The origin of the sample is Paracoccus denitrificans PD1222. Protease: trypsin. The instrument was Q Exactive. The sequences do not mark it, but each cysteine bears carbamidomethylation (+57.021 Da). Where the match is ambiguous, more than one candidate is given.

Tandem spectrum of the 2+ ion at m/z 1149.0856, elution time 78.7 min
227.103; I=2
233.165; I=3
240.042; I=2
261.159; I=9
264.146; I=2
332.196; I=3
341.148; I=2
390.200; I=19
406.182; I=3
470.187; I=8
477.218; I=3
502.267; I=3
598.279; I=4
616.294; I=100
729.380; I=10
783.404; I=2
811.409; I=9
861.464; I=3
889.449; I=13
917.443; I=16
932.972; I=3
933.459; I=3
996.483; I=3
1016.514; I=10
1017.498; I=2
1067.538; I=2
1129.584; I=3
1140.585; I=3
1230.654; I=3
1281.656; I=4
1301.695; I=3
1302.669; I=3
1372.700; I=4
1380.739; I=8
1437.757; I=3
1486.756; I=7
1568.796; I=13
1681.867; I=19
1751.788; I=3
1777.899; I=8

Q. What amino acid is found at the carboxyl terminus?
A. Lysine (K)

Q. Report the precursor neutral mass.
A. Using (m/z − 1.00728) × 2, the mass is 2296.157 Da.

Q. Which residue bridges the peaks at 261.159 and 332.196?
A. The gap is 71.037, which matches alanine (A), residue mass 71.037.

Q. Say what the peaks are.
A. {"390.200": "y4+", "616.294": "y6+", "729.380": "y7+", "917.443": "y9+", "1016.514": "y10+", "1129.584": "y11+", "1230.654": "y12+", "1301.695": "y13+", "1372.700": "y14+", "1486.756": "y15+", "1777.899": "y18+", "889.449": "y18++", "932.972": "y19++", "261.159": "b2+", "332.196": "b3+", "811.409": "b8+", "996.483": "b10+", "1067.538": "b11+", "1281.656": "b13+", "1380.739": "b14+", "1437.757": "b15+", "1568.796": "b16+", "1681.867": "b17+", "598.279": "y6-H2O+", "502.267": "b5-H2O+", "233.165": "a2+", "1140.585": "parent-NH3++", "227.103": "int. PE", "341.148": "int. PEGG", "406.182": "int. PGHN", "470.187": "int. PEGGE"}

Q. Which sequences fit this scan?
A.
  FLATSPGHNAATIVGMIPEGGEK, 99%

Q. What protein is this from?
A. Pseudoazurin (Pden_1359, A1B1R6), residues 50 to 72.

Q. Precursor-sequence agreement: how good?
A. Against the calculated m/z of 1149.0834, the error is +1.9 ppm.